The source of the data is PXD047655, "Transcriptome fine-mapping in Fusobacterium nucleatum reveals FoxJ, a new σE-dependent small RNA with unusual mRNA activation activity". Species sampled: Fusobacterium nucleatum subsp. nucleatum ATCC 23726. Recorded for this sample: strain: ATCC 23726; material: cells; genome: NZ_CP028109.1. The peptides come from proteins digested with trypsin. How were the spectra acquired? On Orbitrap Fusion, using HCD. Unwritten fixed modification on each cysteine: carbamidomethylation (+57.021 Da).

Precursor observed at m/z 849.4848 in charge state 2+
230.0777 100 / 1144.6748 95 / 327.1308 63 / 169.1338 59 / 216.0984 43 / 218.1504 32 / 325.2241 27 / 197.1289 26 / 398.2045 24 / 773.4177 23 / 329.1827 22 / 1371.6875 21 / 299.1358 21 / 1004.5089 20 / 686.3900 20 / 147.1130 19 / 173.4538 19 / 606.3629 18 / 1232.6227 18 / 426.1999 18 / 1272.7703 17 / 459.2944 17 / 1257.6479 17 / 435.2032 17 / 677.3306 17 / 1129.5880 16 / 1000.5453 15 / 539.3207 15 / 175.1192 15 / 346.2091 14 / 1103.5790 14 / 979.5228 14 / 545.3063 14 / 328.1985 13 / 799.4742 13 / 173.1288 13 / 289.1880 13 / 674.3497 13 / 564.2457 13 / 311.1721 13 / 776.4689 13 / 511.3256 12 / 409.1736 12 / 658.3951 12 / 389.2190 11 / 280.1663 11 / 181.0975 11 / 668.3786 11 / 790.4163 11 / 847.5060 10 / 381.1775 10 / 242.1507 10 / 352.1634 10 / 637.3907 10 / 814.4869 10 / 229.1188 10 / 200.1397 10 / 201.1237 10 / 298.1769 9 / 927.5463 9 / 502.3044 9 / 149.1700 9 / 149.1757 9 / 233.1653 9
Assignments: 147.1130 -> y1; 169.1338 -> internal PV-28; 197.1289 -> internal PV; 200.1397 -> y2-18; 201.1237 -> y2-17; 218.1504 -> y2; 230.0777 -> b2; 242.1507 -> internal IQ; 280.1663 -> internal PSL-18; 298.1769 -> internal PSL; 299.1358 -> a3; 311.1721 -> internal NPV; 325.2241 -> internal PVK; 327.1308 -> b3; 328.1985 -> y3-18; 329.1827 -> y3-17; 346.2091 -> y3; 389.2190 -> internal FIQ; 398.2045 -> a4; 409.1736 -> b4-17; 426.1999 -> b4; 459.2944 -> y4; 502.3044 -> internal LFIQ; 539.3207 -> internal PSLAGL; 606.3629 -> y5; 776.4689 -> y7; 847.5060 -> y8; 979.5228 -> b10; 1144.6748 -> y11; 1272.7703 -> y12
Rank 1: DNPVKPSLAGLFIQAK - very high, 99%
Modified residues: none
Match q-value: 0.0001
Precursor neutral mass: 1696.955 Da
Likely also present: TNINGAENIVEAAIDR, charge 2, m/z 850.44; its peaks: 175.1192 -> y1; 216.0984 -> b2; 545.3063 -> y5; 674.3497 -> y6; 773.4177 -> y7; 1000.5453 -> y9; 1129.5880 -> y10; 1257.6479 -> y12; 1371.6875 -> y13